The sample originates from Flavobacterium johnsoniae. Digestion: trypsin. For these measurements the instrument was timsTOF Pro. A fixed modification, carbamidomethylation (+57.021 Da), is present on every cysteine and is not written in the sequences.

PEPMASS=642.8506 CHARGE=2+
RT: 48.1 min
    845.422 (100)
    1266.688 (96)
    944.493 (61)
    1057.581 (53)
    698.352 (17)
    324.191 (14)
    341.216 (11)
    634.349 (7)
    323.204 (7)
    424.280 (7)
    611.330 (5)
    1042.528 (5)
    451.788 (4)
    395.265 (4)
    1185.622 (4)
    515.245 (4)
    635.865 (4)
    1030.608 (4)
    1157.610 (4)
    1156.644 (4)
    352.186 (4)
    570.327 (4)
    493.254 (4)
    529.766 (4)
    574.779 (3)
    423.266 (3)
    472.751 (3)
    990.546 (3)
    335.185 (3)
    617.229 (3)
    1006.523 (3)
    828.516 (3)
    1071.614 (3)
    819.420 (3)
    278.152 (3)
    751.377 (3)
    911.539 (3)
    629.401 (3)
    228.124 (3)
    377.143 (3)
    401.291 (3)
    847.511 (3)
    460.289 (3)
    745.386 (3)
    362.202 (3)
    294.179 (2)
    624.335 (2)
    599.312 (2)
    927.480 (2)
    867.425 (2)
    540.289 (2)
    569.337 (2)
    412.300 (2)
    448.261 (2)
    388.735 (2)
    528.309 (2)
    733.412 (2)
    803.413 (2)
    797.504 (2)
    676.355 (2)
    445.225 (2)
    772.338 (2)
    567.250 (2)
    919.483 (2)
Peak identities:
y(2) 278.152
b(3)-H2O 323.204
b(3)-NH3 324.191
b(3) 341.216
b(4)-NH3 423.266
y(4) 448.261
y(8)++ 472.751
b(5)-H2O 569.337
b(5)-NH3 570.327
y(5) 611.330
p-NH3++ 634.349
y(6) 698.352
y(7) 845.422
y(8)-NH3 927.480
y(8) 944.493
b(9)-NH3 990.546
y(9) 1057.581
y(10) 1156.644
Shortlist:
* QVLVFSYIGMK (high)
Elemental formula: C61H97N13O15S
Theoretical neutral mass: 1283.6948 Da
Mass error: -6.3 ppm
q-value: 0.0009
Specificity: one end was not made by the enzyme
Order not shown by the fragments: I8-G9, M10-K11